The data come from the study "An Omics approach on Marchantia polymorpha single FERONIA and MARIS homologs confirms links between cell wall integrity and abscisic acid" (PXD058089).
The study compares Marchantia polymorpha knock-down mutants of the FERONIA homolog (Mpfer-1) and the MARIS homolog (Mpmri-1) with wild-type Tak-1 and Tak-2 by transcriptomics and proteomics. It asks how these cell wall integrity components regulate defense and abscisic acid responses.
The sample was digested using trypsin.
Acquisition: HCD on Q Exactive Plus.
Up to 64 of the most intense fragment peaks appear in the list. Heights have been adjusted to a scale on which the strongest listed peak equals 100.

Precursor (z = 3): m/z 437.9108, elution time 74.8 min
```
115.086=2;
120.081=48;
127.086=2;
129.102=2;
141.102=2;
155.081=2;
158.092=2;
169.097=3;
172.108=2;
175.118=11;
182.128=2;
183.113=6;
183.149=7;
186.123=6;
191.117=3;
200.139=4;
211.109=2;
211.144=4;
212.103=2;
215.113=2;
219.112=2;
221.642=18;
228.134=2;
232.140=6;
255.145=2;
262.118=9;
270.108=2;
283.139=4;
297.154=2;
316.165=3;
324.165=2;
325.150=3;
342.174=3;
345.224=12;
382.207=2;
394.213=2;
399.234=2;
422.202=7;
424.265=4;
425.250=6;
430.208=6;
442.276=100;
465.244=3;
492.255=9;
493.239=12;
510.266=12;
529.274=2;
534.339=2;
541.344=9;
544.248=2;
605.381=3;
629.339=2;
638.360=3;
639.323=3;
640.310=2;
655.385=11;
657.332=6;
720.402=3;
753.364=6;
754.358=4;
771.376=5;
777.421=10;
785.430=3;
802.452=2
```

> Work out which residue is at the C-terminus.
Arginine, written R.

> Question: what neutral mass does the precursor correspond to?
1310.711 Da, where the mass equals 3 times (m/z − 1.00728).

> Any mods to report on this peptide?
No, there is none to report.

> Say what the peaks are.
m/z 120.08: immonium F
m/z 127.09: int GP-CO
m/z 141.10: int PA-CO
m/z 155.08: int GP
m/z 158.09: y1-NH3
m/z 169.10: int PA
m/z 175.12: y1
m/z 183.15: int PL-CO
m/z 191.12: int AF-CO
m/z 200.14: a2
m/z 211.11: b2-NH3
m/z 211.14: int PL
m/z 212.10: int GGP
m/z 215.11: y2-NH3
m/z 219.11: int AF
m/z 221.64: y4 2+
m/z 228.13: b2
m/z 232.14: y2
m/z 262.12: int FN
m/z 283.14: int GGPA
m/z 316.17: int PAF
m/z 324.17: b4-H2O
m/z 325.15: b4-NH3
m/z 342.17: b4
m/z 345.22: y3
m/z 422.20: b5-NH3
m/z 424.27: y4-H2O
m/z 425.25: y4-NH3
m/z 430.21: int PAFN
m/z 442.28: y4
m/z 492.26: b6-H2O
m/z 493.24: b6-NH3
m/z 510.27: b6
m/z 529.27: int PAFNV
m/z 541.34: y5
m/z 629.34: a7
m/z 638.36: y6-NH3
m/z 639.32: b7-H2O
m/z 640.31: b7-NH3
m/z 655.39: y6
m/z 657.33: b7
m/z 753.36: b8-H2O
m/z 771.38: b8
m/z 785.43: y7-NH3
m/z 802.45: y7

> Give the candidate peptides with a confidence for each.
QVGGPAFNVPLGR - 0.99

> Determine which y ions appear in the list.
y1, y2, y3, y4, y5, y6 and y7.

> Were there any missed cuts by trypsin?
No site was missed.

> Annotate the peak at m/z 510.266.
The ion observed at m/z 510.266 is b6. It represents the first 6 residues (QVGGPA), charge 1+.

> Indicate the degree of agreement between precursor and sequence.
The deviation from the calculated m/z of 437.9104 is +0.8 ppm.